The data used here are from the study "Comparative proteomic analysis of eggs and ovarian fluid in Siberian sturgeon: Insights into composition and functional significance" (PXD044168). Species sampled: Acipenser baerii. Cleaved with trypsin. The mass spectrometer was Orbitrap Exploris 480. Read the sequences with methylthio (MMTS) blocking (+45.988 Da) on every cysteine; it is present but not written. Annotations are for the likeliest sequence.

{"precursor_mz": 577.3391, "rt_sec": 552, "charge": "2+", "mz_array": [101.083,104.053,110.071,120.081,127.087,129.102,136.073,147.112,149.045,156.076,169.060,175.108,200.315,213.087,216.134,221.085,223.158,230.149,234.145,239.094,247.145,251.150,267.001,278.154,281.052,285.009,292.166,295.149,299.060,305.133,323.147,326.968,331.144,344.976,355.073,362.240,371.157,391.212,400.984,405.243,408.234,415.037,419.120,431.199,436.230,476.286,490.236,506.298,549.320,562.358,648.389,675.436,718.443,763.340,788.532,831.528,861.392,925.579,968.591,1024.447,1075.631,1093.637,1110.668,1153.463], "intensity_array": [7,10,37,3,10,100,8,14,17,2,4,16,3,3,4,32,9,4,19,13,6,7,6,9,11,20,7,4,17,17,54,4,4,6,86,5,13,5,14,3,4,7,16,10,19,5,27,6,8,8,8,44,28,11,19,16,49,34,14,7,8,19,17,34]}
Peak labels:
* 147.112 = y1
* 234.145 = y2
* 405.243 = y3
* 506.298 = y4
* 718.443 = y6
* 831.528 = y7
* 968.591 = y8
* 323.147 = b3
* 436.230 = b4
* 549.320 = b5
* 648.389 = b6
* 129.102 = y1-H2O
* 216.134 = y2-H2O
* 476.286 = y8-NH3(2+)
* 169.060 = b2-NH3
* 305.133 = b3-H2O
* 295.149 = a3
* 408.234 = a4
* 110.071 = imm. H
Best candidate: ANHIIVTK[+43.0058]SK
Conf.: 85%
Lower-ranked matches: none close
Mods: carbamylation on K8; Chemical formula: C50H88N16O15; Precursor error: +1.9 ppm; Explained intensity: 35%; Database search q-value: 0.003; Source protein: Vitellogenin (EOD39_12989, A0A662YPP2); Location: 170-179; Observed mass: 1152.664 Da